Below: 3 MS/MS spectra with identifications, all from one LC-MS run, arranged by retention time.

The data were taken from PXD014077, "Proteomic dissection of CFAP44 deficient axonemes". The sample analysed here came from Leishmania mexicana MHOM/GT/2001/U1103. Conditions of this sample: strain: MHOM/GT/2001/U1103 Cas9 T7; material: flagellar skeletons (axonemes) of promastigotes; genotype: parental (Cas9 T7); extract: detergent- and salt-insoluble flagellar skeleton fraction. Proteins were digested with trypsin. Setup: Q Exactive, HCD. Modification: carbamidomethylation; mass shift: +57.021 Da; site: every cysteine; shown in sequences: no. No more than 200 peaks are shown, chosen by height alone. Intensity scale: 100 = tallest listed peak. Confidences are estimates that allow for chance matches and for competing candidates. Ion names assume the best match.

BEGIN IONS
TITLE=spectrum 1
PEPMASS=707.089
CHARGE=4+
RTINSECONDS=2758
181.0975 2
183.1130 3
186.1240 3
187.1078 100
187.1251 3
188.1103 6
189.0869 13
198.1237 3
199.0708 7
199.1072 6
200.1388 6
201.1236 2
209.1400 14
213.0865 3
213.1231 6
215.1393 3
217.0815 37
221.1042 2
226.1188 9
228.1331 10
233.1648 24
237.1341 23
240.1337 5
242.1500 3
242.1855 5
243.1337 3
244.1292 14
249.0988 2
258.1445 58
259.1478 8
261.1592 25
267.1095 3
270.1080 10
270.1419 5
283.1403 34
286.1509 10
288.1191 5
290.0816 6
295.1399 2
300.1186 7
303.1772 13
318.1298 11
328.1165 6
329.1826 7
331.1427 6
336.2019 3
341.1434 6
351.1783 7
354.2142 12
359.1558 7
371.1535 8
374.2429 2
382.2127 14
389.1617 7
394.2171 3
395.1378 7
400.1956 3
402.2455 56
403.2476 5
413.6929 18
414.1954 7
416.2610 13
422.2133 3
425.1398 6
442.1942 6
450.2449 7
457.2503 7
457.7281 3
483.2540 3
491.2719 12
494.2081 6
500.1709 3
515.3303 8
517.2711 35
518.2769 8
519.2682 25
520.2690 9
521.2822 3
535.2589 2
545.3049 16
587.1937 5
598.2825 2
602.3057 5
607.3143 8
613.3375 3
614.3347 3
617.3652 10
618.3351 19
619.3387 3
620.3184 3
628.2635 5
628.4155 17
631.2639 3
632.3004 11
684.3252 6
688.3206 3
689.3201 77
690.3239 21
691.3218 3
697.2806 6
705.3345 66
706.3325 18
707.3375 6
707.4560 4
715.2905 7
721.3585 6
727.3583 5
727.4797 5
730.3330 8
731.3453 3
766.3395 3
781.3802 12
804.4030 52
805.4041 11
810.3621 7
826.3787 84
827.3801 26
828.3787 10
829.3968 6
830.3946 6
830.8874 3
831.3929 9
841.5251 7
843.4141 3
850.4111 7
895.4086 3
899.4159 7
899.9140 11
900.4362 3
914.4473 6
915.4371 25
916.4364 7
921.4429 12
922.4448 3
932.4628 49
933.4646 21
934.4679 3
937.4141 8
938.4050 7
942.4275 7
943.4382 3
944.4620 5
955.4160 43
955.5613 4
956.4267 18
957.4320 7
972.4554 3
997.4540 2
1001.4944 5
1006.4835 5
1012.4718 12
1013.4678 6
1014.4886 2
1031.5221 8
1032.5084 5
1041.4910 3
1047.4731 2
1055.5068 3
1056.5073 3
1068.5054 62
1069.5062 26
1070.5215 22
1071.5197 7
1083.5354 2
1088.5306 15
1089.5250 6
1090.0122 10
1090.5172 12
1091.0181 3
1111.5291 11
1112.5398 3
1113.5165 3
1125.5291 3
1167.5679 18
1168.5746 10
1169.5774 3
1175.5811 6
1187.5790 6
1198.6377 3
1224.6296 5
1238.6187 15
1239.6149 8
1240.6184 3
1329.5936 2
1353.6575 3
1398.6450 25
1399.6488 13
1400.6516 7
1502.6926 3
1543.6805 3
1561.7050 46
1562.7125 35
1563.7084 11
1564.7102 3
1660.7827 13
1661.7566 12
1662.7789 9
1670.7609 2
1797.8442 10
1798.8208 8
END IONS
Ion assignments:
181.0975	internal-TP-H2O
187.1078	b2
188.1103	b2 isotope
189.0869	internal-TD-CO
199.0708	internal-TD-H2O
199.1072	internal-TP
200.1388	internal-VQ-CO
209.1400	internal-VH-CO
215.1393	internal-LE-CO
217.0815	internal-TD
226.1188	internal-AAT-H2O
228.1331	internal-VQ
237.1341	internal-VH
240.1337	b3-H2O
242.1500	internal-VAA
243.1337	internal-LE
244.1292	internal-AAT
249.0988	internal-EH-H2O
258.1445	b3
259.1478	b3 isotope
267.1095	internal-EH
270.1080	internal-ATD-H2O
270.1419	internal-TPA
283.1403	internal-PAN
286.1509	y2-NH3
288.1191	internal-ATD
300.1186	internal-TDT-H2O
303.1772	y2
318.1298	internal-TDT
329.1826	b4
331.1427	internal-CAV
336.2019	internal-VHV
351.1783	internal-NVH
359.1558	internal-AATD
395.1378	internal-YCA
400.1956	internal-HVY
402.2455	y3
403.2476	y3 isotope
413.6929	y7²⁺
414.1954	y7²⁺ isotope
422.2133	internal-ANVH
425.1398	internal-HGDD
450.2449	internal-NVHV
494.2081	internal-VYCA
517.2711	y4
518.2769	y4 isotope
519.2682	internal-PANVH
520.2690	internal-PANVH isotope
618.3351	internal-PANVHV
619.3387	internal-PANVHV isotope
632.3004	y5
689.3201	y6
690.3239	y6 isotope
691.3218	y6 2nd isotope
705.3345	b14-NH3²⁺
826.3787	y7
827.3801	y7 isotope
828.3787	y7 2nd isotope
829.3968	b16²⁺
899.4159	y15²⁺
899.9140	y15²⁺ isotope
937.4141	y8-H2O
938.4050	y8-NH3
955.4160	y8
956.4267	y8 isotope
957.4320	y8 2nd isotope
997.4540	y17-NH3²⁺
1041.4910	y18²⁺
1068.5054	y9
1069.5062	y9 isotope
1090.0122	y19²⁺
1090.5172	y19²⁺ isotope
1091.0181	y19²⁺ 2nd isotope
1167.5679	y10
1168.5746	y10 isotope
1169.5774	y10 2nd isotope
1238.6187	y11
1239.6149	y11 isotope
1240.6184	y11 2nd isotope
1398.6450	y12
1399.6488	y12 isotope
1400.6516	y12 2nd isotope
1543.6805	y13-H2O
1561.7050	y13
1562.7125	y13 isotope
1563.7084	y13 2nd isotope
1564.7102	y13 3rd isotope
1660.7827	y14
1797.8442	y15
Best match: SVAATDTPANVHVYCAVLEHGDDVQR isolated at M+1 0.95

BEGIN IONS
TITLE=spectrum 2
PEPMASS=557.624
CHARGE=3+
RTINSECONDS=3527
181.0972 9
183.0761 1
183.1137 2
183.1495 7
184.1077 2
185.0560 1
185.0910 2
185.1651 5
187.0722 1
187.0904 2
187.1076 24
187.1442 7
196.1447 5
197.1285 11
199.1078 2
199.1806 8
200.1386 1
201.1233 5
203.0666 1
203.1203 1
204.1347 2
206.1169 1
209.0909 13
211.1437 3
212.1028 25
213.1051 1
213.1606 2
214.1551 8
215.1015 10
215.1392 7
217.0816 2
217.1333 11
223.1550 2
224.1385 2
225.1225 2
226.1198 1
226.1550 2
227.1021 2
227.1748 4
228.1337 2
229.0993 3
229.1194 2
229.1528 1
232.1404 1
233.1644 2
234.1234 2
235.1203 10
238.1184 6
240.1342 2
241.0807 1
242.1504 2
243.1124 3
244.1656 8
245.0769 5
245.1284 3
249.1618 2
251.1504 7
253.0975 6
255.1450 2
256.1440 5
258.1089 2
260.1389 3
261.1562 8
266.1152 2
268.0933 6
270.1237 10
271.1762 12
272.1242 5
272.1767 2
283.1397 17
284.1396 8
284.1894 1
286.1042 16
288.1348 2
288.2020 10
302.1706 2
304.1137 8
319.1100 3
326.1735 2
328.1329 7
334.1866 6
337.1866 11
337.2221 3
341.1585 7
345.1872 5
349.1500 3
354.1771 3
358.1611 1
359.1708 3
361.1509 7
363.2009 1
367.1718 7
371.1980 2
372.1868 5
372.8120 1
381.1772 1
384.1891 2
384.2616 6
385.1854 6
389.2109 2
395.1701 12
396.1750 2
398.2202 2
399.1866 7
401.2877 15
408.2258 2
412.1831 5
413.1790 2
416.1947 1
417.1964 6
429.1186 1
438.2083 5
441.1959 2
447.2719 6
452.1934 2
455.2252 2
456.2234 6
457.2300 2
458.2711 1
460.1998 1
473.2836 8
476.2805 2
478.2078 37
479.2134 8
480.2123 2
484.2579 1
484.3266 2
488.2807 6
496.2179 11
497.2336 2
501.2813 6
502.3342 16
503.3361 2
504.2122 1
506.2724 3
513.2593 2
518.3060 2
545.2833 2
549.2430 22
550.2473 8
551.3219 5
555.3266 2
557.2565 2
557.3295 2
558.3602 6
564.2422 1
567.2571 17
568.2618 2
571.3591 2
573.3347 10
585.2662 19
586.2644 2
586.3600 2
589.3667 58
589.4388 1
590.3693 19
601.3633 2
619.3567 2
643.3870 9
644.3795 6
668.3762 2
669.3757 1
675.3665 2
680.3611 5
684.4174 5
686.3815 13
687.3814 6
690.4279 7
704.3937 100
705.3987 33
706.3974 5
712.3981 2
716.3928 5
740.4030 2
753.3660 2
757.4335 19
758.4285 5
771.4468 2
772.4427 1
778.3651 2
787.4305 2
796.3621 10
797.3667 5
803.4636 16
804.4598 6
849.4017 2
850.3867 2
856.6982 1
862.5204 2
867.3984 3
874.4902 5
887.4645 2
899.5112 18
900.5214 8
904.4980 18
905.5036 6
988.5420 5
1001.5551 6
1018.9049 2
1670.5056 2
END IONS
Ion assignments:
199.1078	a2
209.0909	b2-H2O
227.1021	b2
271.1762	y2-NH3
272.1767	y2-NH3 isotope
283.1397	internal-APN
286.1042	internal-DST-H2O
288.2020	y2
302.1706	internal-STL
304.1137	internal-DST
341.1585	internal-WTA-H2O
354.1771	internal-APNA
359.1708	internal-WTA
384.1891	internal-TAPN
384.2616	y3-NH3
385.1854	a3
395.1701	b3-H2O
396.1750	b3-H2O isotope
401.2877	y3
413.1790	b3
417.1964	internal-DSTL
456.2234	internal-PWTA
457.2300	internal-PWTA isotope
484.3266	y4-H2O
496.2179	b4-H2O
497.2336	internal-PNAVD
502.3342	y4
503.3361	y4 isotope
567.2571	b5-H2O
568.2618	b5-H2O isotope
571.3591	y5-H2O
585.2662	b5
586.2644	b5 isotope
589.3667	y5
590.3693	y5 isotope
686.3815	y6-H2O
687.3814	y6-H2O isotope
704.3937	y6
705.3987	y6 isotope
706.3974	y6 2nd isotope
796.3621	b7
797.3667	b7 isotope
803.4636	y7
804.4598	y7 isotope
867.3984	b8
988.5420	y9
Best match: EPWTAPNAVDSTLLR isolated at M+1 0.99

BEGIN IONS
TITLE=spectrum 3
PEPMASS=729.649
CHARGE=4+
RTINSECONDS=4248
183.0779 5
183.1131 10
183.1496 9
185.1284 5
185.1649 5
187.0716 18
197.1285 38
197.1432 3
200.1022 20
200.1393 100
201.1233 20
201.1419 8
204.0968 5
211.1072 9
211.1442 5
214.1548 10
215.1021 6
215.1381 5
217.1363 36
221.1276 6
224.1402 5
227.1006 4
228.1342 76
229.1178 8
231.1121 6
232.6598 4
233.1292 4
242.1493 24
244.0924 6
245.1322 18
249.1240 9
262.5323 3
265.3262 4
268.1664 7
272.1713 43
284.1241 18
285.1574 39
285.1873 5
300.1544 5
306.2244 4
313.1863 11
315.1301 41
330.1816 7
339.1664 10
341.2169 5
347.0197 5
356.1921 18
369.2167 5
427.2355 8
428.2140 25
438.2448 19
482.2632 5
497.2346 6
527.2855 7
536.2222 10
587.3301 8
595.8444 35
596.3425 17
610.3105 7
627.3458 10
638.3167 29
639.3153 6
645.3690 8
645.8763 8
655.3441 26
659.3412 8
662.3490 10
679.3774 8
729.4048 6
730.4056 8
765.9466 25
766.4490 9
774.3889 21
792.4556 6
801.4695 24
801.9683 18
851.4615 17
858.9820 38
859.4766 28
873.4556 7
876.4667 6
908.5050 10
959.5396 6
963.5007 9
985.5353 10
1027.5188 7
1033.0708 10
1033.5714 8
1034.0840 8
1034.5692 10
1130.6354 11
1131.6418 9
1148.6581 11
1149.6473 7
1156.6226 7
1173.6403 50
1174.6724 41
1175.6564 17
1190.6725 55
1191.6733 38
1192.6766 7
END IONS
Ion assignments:
183.1131	internal-TV-H2O
183.1496	internal-PL-CO
185.1284	internal-AL
187.0716	internal-DA
197.1285	internal-PV
200.1022	internal-AQ
200.1393	a2
201.1233	internal-TV
201.1419	a2 isotope
211.1072	b2-NH3
211.1442	internal-PL
214.1548	internal-QL-CO
215.1021	internal-VD
215.1381	internal-TL
221.1276	internal-FT-CO
228.1342	b2
229.1178	internal-LD
231.1121	internal-FT-H2O
242.1493	internal-QL
249.1240	internal-FT
268.1664	internal-APV
272.1713	y2
284.1241	internal-DAP
285.1574	b3
300.1544	internal-ALD
313.1863	internal-AQL
315.1301	internal-DAQ
339.1664	b4-NH3
341.2169	internal-QLV
356.1921	b4
428.2140	internal-DAQL
438.2448	y7-H2O²⁺
482.2632	y8-NH3²⁺
587.3301	y10-NH3²⁺
595.8444	y10²⁺
596.3425	y10²⁺ isotope
627.3458	a7
638.3167	b7-NH3
639.3153	b7-NH3 isotope
645.3690	y11²⁺
645.8763	y11²⁺ isotope
655.3441	b7
659.3412	internal-PVFTVD
662.3490	y5-NH3
679.3774	y5
729.4048	p⁴⁺
765.9466	y13²⁺
766.4490	y13²⁺ isotope
792.4556	y6
801.4695	y14²⁺
801.9683	y14²⁺ isotope
851.4615	b9
858.9820	y15²⁺
859.4766	y15²⁺ isotope
876.4667	y7-NH3
908.5050	y16²⁺
963.5007	y8-NH3
1130.6354	y20²⁺
1173.6403	y10-NH3
1190.6725	y10
1191.6733	y10 isotope
1192.6766	y10 2nd isotope
Best match: NLGALDAPVFTVDAQLVPLSTLHNRPR isolated at M+1 0.99